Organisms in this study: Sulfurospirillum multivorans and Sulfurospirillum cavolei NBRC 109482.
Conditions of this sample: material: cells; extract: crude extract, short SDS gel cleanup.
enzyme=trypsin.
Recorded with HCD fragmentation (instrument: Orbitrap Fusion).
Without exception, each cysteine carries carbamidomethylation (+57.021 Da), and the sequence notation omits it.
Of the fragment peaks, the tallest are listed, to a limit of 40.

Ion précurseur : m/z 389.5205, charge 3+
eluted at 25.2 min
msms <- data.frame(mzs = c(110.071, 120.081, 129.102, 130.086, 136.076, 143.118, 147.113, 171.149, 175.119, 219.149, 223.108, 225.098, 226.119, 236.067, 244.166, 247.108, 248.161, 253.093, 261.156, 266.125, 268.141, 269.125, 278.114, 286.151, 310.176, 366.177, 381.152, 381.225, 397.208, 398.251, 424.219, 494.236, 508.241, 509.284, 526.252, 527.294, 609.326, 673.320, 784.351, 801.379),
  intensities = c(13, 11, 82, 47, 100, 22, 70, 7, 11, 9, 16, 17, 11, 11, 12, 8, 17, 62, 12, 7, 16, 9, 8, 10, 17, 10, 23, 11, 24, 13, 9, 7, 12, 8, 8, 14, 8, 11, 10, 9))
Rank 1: LDHQFESYK
Chance of being right: 99%
Modifications: none; Chemical formula: C53H75N13O17; Mass error: -0.6 ppm; Backbone bonds with an ion: 6 of 8; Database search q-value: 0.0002; Protein match: Leucine--tRNA ligase (leuS, A0AA86E033); Protein positions: 243-251
Assignments:
- y(1) +K, 147.113
- y(2) +Y, 310.176
- y(3) +S, 397.208
- y(4) +E, 526.252
- y(5) +F, 673.320
- y(6) +Q, 801.379
- b(3) +LDH, 366.177
- b(4) +Q, 494.236
- y(1)-H2O, 129.102
- y(1)-NH3, 130.086
- y(4)-H2O, 508.241
- y(6)-NH3, 784.351
- int DH-CO, 225.098
- int DH, 253.093
- int HQ, 266.125
- int DHQ, 381.152
- Imm-H, 110.071
- Imm-F, 120.081
- Imm-Y, 136.076